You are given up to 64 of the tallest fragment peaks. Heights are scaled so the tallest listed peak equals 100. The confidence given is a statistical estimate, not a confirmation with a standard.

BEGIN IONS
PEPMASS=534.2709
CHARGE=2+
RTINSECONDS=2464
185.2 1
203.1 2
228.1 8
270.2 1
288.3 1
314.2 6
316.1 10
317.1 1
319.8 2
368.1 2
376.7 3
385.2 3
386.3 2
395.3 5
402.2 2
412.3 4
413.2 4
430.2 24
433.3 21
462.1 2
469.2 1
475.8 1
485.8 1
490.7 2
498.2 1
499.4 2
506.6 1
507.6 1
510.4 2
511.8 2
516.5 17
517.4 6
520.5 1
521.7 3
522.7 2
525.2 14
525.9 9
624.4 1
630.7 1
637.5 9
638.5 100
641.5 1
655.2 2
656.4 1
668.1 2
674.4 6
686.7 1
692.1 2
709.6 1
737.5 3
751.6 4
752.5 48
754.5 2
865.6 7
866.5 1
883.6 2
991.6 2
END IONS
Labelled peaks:
y2: 314.2
y5: 638.5
y6: 752.5
y7: 865.6
y7(2+): 433.3
b3: 316.1
b4: 430.2
b7: 754.5
b4-H2O: 412.3
b5-NH3: 510.4
b7-NH3: 737.5
a5: 499.4
parent-H2O(2+): 525.2
Possible sequences:
1. SDINPNIER(+10.01) (very strong)
Chemical formula: C37[13C]6H72N10[15N]4O17 | Calculated monoisotopic mass: 1066.5283 Da | Error: -0.9 ppm | Share of listed intensity explained: 67% | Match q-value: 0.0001 | Taxon: Staphylococcus aureus | Measured neutral mass: 1066.527 Da

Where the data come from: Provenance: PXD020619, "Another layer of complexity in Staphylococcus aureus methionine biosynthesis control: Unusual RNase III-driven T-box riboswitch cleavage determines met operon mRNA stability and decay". Organism of origin: Staphylococcus aureus subsp. aureus str. Newman. The digest was prepared with trypsin. MS2 fragmentation method: CID. Expect fragment mass errors of up to 0.5 m/z.